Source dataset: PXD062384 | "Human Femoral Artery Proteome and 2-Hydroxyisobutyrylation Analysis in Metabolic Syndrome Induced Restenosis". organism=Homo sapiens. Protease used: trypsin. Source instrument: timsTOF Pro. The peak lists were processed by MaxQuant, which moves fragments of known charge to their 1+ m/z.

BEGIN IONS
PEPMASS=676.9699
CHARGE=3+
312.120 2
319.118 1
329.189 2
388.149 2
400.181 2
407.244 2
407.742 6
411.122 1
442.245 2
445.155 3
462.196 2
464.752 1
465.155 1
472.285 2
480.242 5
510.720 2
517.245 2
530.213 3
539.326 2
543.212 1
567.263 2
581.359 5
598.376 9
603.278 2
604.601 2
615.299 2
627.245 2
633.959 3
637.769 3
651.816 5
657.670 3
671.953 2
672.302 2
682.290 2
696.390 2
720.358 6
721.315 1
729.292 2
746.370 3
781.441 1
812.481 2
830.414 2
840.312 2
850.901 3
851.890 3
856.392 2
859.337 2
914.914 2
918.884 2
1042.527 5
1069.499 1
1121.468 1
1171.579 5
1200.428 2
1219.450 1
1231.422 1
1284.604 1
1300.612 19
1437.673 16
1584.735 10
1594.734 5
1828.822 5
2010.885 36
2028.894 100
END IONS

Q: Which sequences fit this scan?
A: EAEN(deam)FHEEDDVDVRPAR [firm]

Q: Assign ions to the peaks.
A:
2028.894 prec
1300.612 y11
1437.673 y12
1584.735 y13
598.376 y5
581.359 y5-NH3
1828.822 y15
1171.579 y10
1042.527 y9
445.155 b4
840.312 b7-H2O
918.884 b16-H2O²⁺
312.120 b3-H2O
914.914 y15²⁺
567.263 y14³⁺
812.481 y7
696.390 y6-NH3
729.292 b6